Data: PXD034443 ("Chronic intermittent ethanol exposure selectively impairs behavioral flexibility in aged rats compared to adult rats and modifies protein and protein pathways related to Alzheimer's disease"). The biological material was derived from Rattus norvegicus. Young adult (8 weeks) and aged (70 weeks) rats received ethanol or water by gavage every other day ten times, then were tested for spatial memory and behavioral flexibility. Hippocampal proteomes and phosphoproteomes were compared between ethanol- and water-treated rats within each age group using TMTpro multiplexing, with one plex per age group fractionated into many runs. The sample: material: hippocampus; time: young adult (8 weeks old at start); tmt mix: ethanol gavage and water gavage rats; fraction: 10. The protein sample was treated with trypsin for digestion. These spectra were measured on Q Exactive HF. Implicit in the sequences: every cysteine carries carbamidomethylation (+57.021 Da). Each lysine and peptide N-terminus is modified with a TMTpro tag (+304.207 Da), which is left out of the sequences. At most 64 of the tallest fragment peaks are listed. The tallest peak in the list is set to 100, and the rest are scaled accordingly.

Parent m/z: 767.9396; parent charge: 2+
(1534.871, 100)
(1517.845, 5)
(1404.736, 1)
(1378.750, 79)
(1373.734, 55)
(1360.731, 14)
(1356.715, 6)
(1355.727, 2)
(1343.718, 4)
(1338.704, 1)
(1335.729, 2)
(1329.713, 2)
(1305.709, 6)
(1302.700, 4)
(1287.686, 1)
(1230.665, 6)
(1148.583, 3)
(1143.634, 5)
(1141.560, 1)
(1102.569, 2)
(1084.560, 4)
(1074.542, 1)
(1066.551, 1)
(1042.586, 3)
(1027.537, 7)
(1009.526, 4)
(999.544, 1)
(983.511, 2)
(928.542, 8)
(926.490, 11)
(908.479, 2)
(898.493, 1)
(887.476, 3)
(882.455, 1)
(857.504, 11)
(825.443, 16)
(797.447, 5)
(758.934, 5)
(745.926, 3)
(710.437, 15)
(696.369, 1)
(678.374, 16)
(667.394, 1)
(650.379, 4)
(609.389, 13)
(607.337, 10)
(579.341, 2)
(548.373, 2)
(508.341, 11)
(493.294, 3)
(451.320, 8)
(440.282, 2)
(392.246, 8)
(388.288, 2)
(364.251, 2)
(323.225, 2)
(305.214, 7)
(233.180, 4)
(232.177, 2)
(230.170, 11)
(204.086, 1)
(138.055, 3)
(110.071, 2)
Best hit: STNAFTTGK
Confidence in the match: very high
Other possibilities: none
Precursor mass error: -0.1 ppm | Explained intensity: 54% | Backbone bonds with an ion: 8 of 8 | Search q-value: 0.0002 | Protein match: Gamma-aminobutyric acid receptor subunit alpha-5 (Gabra5, P19969) | Location: 374-382 | Species: Rattus norvegicus | Observed mass: 1533.865 Da | Residues the ladder does not order: none
Peaks accounted for: 305.214 whole tag; 364.251 a1; 392.246 b1; 451.320 y1; 493.294 b2; 508.341 y2; 579.341 a3; 607.337 b3; 609.389 y3; 650.379 a4; 678.374 b4; 710.437 y4; 758.934 precursor-18^2; 797.447 a5; 825.443 b5; 857.504 y5; 898.493 a6; 908.479 b6-18; 926.490 b6; 928.542 y6; 999.544 a7; 1009.526 b7-18; 1027.537 b7; 1042.586 y7; 1066.551 b8-18; 1084.560 b8; 1143.634 y8; 1534.871 precursor